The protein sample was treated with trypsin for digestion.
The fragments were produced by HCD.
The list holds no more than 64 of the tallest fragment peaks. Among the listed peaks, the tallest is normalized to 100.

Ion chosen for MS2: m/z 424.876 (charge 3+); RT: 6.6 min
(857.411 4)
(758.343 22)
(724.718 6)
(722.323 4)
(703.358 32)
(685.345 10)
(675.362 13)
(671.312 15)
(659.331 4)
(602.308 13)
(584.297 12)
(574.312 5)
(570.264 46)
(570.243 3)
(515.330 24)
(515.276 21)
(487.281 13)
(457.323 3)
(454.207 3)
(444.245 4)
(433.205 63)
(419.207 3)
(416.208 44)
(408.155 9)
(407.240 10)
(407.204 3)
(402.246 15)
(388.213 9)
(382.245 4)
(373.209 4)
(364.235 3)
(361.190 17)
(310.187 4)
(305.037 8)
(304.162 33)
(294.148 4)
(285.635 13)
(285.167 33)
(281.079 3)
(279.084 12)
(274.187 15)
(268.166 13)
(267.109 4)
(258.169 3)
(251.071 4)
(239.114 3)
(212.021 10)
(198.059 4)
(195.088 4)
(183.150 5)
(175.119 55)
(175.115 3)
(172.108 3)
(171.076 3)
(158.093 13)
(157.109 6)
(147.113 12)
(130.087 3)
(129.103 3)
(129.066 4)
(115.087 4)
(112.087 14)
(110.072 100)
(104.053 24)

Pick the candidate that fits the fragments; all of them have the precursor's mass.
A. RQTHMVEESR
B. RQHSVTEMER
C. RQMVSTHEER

Candidate C. Looking at matched b and y ions, we get 2 for A, 3 for B and 13 for C.

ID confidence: 0.99
Peak assignments:
ion	m/z
y1	175.12
y2	304.16
y3	433.21
y4	570.26
y4^2+	285.64
y5	671.31
y6	758.34
y7	857.41
b2	285.17
b3	416.21
b4	515.28
b5	602.31
b6	703.36
y1-18	157.11
y1-17	158.09
b5-18	584.30
b6-18	685.35
a3	388.21
a4	487.28
a5	574.31
a6	675.36
int(TH)	239.11
int(HE)	267.11
imm. M	104.05
imm. H	110.07
imm. R-17	112.09